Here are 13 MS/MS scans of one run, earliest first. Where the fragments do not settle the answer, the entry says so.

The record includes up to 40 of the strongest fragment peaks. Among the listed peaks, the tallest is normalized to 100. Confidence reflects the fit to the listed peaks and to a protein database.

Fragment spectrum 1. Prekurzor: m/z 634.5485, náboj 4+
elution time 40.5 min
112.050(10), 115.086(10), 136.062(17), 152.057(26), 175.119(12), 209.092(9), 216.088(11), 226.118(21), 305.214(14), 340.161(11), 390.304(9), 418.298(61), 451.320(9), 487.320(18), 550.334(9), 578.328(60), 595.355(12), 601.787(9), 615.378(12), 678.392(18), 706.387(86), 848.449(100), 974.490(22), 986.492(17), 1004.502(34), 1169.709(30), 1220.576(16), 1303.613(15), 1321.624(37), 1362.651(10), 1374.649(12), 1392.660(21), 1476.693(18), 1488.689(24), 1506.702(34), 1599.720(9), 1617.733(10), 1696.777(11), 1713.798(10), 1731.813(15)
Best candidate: [TMTpro]-LC[Carbamidomethyl]QPQNATTDSS[Phospho]PPREHGR (more likely than not) or [TMTpro]-LC[Carbamidomethyl]QPQNATTDS[Phospho]SPPREHGR (less likely)
These differ only in where the modification sits.
Ion assignments under the best match: y7+ (848.45); b3+ (706.39); b1+ (418.30); b2+ (578.33); y12-H3PO4+ (1321.62); y9-H3PO4+ (1004.50); y14-H3PO4+ (1506.70); y13-H3PO4+ (1392.66); internal QP (226.12); a3+ (678.39); y11-H3PO4+ (1220.58); y16-H3PO4+ (1731.81); intact tag (305.21); y1+ (175.12); internal PQN (340.16); a2+ (550.33); a1+ (390.30)

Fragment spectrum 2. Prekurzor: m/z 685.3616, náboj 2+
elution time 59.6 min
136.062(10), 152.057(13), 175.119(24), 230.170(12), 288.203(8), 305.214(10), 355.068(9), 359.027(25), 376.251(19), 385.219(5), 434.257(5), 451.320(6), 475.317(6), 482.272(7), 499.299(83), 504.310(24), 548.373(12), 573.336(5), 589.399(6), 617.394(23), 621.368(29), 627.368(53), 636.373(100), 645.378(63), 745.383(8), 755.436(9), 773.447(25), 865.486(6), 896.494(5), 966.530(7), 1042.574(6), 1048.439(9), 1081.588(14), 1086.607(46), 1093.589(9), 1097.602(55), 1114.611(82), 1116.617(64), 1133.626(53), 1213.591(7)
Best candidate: [TMTpro]-AQISS[Phospho]PNLR (highly likely) or [TMTpro]-AQIS[Phospho]SPNLR (less likely)
These differ only in where the modification sits.
Modifications: a TMTpro tag on the N-terminus and phosphorylation on S5; Theoretical neutral mass: 1368.7087 Da; Cleavages seen: 6 of 8
Ion assignments under the best match: p-H3PO4++ (636.37); y4+ (499.30); b5-H3PO4+ (773.45); y1+ (175.12); b2+ (504.31); b3+ (617.39); b1+ (376.25); intact tag (305.21); y2+ (288.20); y4-NH3+ (482.27); a3+ (589.40); y3-NH3+ (385.22); y8-H3PO4+ (896.49)

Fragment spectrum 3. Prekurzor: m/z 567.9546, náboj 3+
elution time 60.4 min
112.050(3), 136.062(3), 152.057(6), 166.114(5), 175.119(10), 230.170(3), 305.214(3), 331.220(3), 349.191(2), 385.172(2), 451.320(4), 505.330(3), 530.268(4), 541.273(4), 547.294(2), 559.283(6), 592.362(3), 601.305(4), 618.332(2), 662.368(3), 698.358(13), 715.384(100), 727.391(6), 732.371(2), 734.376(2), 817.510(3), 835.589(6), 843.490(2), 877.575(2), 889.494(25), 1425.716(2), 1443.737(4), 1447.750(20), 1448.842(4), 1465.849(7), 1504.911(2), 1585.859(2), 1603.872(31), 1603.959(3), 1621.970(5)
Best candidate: [TMTpro]-LSSLS[Phospho]DPASERR (highly likely)
Modifications: a TMTpro tag on the N-terminus and phosphorylation on S5; Theoretical neutral mass: 1700.8419 Da; Cleavages seen: 7 of 11
Ion assignments: y6+ (715.38); b6-H3PO4+ (889.49); y6-NH3+ (698.36); y1+ (175.12); y2++ (166.11); y5-NH3+ (601.31); internal PASER (541.27); y4-NH3+ (530.27); y2+ (331.22); b3+ (592.36); b2+ (505.33); intact tag (305.21); y5+ (618.33); internal PASE (385.17); y6-H2O++ (349.19); y4+ (547.29)

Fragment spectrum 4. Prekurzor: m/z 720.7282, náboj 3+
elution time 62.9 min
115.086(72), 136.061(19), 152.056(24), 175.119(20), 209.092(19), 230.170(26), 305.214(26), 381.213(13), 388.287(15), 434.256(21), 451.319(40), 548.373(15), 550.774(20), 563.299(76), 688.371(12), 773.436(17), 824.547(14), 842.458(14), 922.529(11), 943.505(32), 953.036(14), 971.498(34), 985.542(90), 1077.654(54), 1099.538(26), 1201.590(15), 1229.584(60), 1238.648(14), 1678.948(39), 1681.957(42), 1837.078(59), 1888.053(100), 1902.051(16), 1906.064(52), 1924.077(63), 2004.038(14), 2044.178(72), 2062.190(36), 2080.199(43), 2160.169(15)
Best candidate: [TMTpro]-K[TMTpro]SPSS[Phospho]PSLGSLQQR (more likely than not) or [TMTpro]-K[TMTpro]SPS[Phospho]SPSLGSLQQR (less likely)
These differ only in where the modification sits.
Ion assignments under the best match: b13-H3PO4+ (1888.05); y9+ (985.54); b5-H3PO4+ (1077.65); intact tag (305.21); y1+ (175.12); p+ (2160.17); y12-H3PO4+ (1238.65); b2+ (824.55); y6+ (688.37)

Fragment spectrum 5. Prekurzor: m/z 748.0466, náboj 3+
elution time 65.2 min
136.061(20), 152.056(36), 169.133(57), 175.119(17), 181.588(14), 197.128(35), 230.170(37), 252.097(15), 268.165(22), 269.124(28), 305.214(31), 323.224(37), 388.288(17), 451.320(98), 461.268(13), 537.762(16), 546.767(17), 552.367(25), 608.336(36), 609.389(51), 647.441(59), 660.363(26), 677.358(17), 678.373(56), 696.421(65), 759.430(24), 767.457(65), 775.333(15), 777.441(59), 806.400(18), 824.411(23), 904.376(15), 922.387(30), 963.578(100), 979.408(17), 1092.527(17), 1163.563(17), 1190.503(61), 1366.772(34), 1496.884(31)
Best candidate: [TMTpro]-SS[Phospho]FSEGQTAPVASGTK[TMTpro] (highly likely) or [TMTpro]-S[Phospho]SFSEGQTAPVASGTK[TMTpro] (less likely)
These differ only in where the modification sits.
Modifications: a TMTpro tag on the N-terminus, phosphorylation on S2 and a TMTpro tag on K16; Theoretical neutral mass: 2241.1175 Da; Cleavages seen: 8 of 15
Ion assignments under the best match: y7+ (963.58); y1+ (451.32); y5+ (767.46); y4+ (696.42); b8-H2O+ (1190.50); internal PV-CO (169.13); y3+ (609.39); b3-H3PO4+ (608.34); internal PV (197.13); intact tag (305.21); b5+ (922.39); y2+ (552.37); b5-H3PO4+ (824.41); internal APV (268.17); b6+ (979.41); b5-H2O+ (904.38); b4-H2O+ (775.33); b2-H3PO4+ (461.27)

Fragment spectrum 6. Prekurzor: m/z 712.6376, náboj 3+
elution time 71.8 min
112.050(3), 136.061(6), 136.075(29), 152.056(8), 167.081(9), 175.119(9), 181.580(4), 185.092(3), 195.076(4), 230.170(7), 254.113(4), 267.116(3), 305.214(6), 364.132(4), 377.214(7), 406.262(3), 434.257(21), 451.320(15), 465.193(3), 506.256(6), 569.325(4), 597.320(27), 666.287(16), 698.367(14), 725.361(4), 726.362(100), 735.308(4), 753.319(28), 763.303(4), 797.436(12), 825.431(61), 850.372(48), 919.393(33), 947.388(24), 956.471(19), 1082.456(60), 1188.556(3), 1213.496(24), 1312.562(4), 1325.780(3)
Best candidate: [TMTpro]-EYEVMYS[Phospho]PSC[Carbamidomethyl]ETTR (almost certain)
Modifications: a TMTpro tag on the N-terminus, phosphorylation on S7 and carbamidomethylation on C10; Theoretical neutral mass: 2134.8913 Da; Cleavages seen: 11 of 13
Ion assignments: b3+ (726.36); b4+ (825.43); y9-H3PO4+ (1082.46); y7+ (850.37); y8-H3PO4+ (919.39); imm(Y) (136.08); y6+ (753.32); b2+ (597.32); y10-H3PO4+ (1213.50); b1+ (434.26); b5+ (956.47); y5+ (666.29); a3+ (698.37); a4+ (797.44); internal PS-H2O (167.08); y1+ (175.12); y3+ (377.21); y4+ (506.26); intact tag (305.21); y6-H2O+ (735.31); a2+ (569.33); y11-H3PO4+ (1312.56); internal PS (185.09); a1+ (406.26); b7-H3PO4+ (1188.56)

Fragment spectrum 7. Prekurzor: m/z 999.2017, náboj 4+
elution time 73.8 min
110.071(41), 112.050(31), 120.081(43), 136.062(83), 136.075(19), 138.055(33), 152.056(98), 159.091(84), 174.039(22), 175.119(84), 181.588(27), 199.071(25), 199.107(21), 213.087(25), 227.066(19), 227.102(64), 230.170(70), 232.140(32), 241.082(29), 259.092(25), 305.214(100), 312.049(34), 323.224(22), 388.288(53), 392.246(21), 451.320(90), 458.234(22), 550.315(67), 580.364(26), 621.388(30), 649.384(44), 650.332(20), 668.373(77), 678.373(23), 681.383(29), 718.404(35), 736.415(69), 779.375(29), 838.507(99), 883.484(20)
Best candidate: [TMTpro]-STGVSFWTQDS[Phospho]DENEQERQSDTEDGSSK[TMTpro]R (less likely) or [TMTpro]-STGVSFWTQDSDENEQERQS[Phospho]DTEDGSSK[TMTpro]R (less likely) or [TMTpro]-STGVSFWT[Phospho]QDSDENEQERQSDTEDGSSK[TMTpro]R (less likely) or [TMTpro]-STGVSFWTQDSDENEQERQSDT[Phospho]EDGSSK[TMTpro]R (less likely)
These differ only in where the modification sits.
Ion assignments under the best match: intact tag (305.21); y5+ (838.51); imm(W) (159.09); y1+ (175.12); b5+ (736.42); b3+ (550.32); b4+ (649.38); imm(F) (120.08); b5-H2O+ (718.40); a4+ (621.39); b1+ (392.25); b6+ (883.48)

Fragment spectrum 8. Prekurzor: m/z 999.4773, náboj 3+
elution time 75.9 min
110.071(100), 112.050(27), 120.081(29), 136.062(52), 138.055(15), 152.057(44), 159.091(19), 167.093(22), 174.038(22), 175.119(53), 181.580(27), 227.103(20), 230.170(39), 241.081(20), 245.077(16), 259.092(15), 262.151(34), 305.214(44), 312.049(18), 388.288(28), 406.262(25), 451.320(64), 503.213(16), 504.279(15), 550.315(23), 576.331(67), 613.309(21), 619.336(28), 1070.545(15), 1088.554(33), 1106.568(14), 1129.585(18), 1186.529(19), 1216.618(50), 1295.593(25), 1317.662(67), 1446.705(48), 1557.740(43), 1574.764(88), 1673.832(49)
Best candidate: [TMTpro]-TTS[Phospho]PATDAGHVQETSEPSLQALESR (highly likely) or [TMTpro]-TT[Phospho]SPATDAGHVQETSEPSLQALESR (less likely)
These differ only in where the modification sits.
Modifications: a TMTpro tag on the N-terminus and phosphorylation on S3; Theoretical neutral mass: 2995.4096 Da; Cleavages seen: 11 of 24
Ion assignments under the best match: imm(H) (110.07); y14+ (1574.76); y12+ (1317.66); b3-H3PO4+ (576.33); y1+ (175.12); y11+ (1216.62); y15+ (1673.83); y13+ (1446.71); intact tag (305.21); y14-NH3+ (1557.74); y2+ (262.15); b9-H3PO4+ (1088.55); b1+ (406.26); b10-H3PO4++ (613.31); internal EP (227.10); b9+ (1186.53); y10+ (1129.59); y4+ (504.28)

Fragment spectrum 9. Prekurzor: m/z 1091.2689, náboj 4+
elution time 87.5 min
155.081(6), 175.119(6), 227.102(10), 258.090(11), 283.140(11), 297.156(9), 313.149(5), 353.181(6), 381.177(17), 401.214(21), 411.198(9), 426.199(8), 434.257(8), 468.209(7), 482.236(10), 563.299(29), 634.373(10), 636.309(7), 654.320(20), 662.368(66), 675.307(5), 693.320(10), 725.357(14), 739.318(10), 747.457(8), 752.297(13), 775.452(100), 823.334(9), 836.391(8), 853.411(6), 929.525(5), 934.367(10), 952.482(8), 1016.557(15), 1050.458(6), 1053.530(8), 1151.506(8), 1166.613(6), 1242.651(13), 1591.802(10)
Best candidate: [TMTpro]-EEVIPGSPEPC[Carbamidomethyl]PGQQAPGPEPSQPAQELTVQAPSS[Phospho]PER (more likely than not) or [TMTpro]-EEVIPGSPEPC[Carbamidomethyl]PGQQAPGPEPSQPAQELTVQAPS[Phospho]SPER (less likely)
These differ only in where the modification sits.
Ion assignments under the best match: b4+ (775.45); b3+ (662.37); b2+ (563.30); y3+ (401.21); y6-H3PO4+ (654.32); internal PGPE (381.18); b7+ (1016.56); y7-H3PO4+ (725.36); b9+ (1242.65); y6+ (752.30); internal PGQ (283.14); internal PC[Carbamidomethyl] (258.09); internal PGQQA (482.24); y15-H3PO4+ (1591.80); a3+ (634.37); internal PE (227.10); y8-NH3+ (934.37); y7+ (823.33); internal QAP (297.16); internal PGQQ (411.20); y10-H3PO4+ (1053.53); internal PAQE (426.20); a4+ (747.46); y15-H2O++ (836.39); y10+ (1151.51); y9-H3PO4+ (952.48); b1+ (434.26); internal PGSPE (468.21); y9+ (1050.46); y8-H3PO4+ (853.41); internal PG (155.08); y1+ (175.12); y11-H3PO4+ (1166.61); internal PSQ (313.15); b6+ (929.53)

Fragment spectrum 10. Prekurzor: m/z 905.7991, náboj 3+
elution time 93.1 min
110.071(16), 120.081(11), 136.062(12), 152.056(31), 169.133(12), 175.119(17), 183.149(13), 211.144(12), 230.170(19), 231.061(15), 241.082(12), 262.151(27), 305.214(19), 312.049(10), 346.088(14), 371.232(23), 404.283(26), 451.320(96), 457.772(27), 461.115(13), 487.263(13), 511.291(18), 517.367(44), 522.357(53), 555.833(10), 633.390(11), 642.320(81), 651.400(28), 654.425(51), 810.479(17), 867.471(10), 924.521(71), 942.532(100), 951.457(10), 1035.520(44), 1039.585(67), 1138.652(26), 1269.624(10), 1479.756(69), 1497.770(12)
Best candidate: [TMTpro]-VLHSSNPVPLYAPNLS[Phospho]PPADSR (almost certain)
Modifications: a TMTpro tag on the N-terminus and phosphorylation on S16; Theoretical neutral mass: 2714.3754 Da; Cleavages seen: 10 of 21
Ion assignments: b6+ (942.53); y6+ (642.32); b6-H2O+ (924.52); y14-H3PO4+ (1479.76); b7+ (1039.59); b3+ (654.43); b2+ (517.37); y10-H3PO4+ (1035.52); y2+ (262.15); b8+ (1138.65); b1+ (404.28); b4++ (371.23); intact tag (305.21); b7-H2O++ (511.29); y1+ (175.12); b5-H2O+ (810.48); imm(H) (110.07); internal PL-CO (183.15); internal PL (211.14); y12-H3PO4+ (1269.62)

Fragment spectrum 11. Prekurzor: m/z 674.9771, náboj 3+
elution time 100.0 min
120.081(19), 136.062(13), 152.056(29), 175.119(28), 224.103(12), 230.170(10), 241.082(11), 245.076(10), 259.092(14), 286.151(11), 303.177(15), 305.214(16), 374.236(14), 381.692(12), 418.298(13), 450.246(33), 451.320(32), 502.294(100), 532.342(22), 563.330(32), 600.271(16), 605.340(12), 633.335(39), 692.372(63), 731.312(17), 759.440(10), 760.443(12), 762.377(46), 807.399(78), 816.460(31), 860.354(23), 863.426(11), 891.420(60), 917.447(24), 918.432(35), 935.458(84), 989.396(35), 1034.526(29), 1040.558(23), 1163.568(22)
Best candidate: [TMTpro]-S[Phospho]QMEEVQDELFQR (almost certain)
Modifications: a TMTpro tag on the N-terminus and phosphorylation on S1; Theoretical neutral mass: 2021.9090 Da; Cleavages seen: 11 of 12
Ion assignments: b2-H3PO4+ (502.29); y7+ (935.46); y6+ (807.40); y5+ (692.37); b5-H3PO4+ (891.42); b4-H3PO4+ (762.38); b3-H3PO4+ (633.34); b5+ (989.40); y7-NH3+ (918.43); y3+ (450.25); y4+ (563.33); y8+ (1034.53); y1+ (175.12); y7-H2O+ (917.45); b4+ (860.35); y9+ (1163.57); imm(F) (120.08); b3+ (731.31); intact tag (305.21); b2+ (600.27); y2+ (303.18); internal EE (259.09); y2-NH3+ (286.15); internal EE-H2O (241.08); internal DE (245.08)

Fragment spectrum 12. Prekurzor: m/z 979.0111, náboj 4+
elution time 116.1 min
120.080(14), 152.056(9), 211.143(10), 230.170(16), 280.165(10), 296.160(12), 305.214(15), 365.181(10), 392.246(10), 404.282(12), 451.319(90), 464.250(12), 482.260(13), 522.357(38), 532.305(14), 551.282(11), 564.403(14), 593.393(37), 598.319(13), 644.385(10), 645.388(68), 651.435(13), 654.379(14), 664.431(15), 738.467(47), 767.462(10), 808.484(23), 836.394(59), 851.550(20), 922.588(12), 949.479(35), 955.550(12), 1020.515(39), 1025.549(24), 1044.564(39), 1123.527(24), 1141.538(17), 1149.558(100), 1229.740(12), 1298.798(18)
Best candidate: [TMTpro]-SEAEDLAEPLSSTEGVPTLSQAPS[Phospho]PLAISSIK[TMTpro] (more likely than not)
Ion assignments: b8+ (1149.56); y1+ (451.32); b5+ (836.39); y4+ (738.47); b7+ (1020.52); b6+ (949.48); y5+ (851.55); y10-H3PO4+ (1298.80); intact tag (305.21); y2+ (564.40); internal PTLSQA (598.32); y3+ (651.44); y6+ (922.59); internal PL (211.14); b1+ (392.25)

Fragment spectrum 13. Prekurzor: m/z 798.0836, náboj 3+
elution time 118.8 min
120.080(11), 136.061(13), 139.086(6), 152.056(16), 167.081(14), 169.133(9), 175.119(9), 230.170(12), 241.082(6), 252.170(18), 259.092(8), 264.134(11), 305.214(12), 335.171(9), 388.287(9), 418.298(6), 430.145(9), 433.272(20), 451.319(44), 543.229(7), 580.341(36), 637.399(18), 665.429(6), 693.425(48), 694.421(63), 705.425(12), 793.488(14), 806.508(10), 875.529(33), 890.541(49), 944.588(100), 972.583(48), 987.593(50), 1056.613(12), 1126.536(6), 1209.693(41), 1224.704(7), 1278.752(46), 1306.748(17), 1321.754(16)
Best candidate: [TMTpro]-QFLIS[Phospho]PPAS[Phospho]PPVGWK[TMTpro] (almost certain)
Modifications: a TMTpro tag on the N-terminus, phosphorylation on S5, phosphorylation on S9 and a TMTpro tag on K15; Theoretical neutral mass: 2391.2290 Da; Cleavages seen: 10 of 14
Ion assignments: y3+ (694.42); y6+ (987.59); y5+ (890.54); b6-H3PO4+ (972.58); b3+ (693.43); y1+ (451.32); b2+ (580.34); b5-H3PO4+ (875.53); b1+ (433.27); y2+ (637.40); y10-H3PO4+ (1321.75); y4+ (793.49); y7-H3PO4+ (1056.61); intact tag (305.21); imm(F) (120.08); b4+ (806.51); y9-H3PO4+ (1224.70); a3+ (665.43)

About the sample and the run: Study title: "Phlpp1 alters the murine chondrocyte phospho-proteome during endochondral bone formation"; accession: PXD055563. This sample is of Mus musculus origin. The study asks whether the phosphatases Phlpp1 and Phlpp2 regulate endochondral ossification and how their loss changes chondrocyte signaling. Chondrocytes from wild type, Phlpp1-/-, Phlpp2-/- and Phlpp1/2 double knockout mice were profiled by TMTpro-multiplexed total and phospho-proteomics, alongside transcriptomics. The sample: material: chondrocytes; extract: phosphopeptide enriched (Fe-NTA); fraction: 06. The protease used was trypsin. Acquisition was done on Orbitrap Fusion Lumos.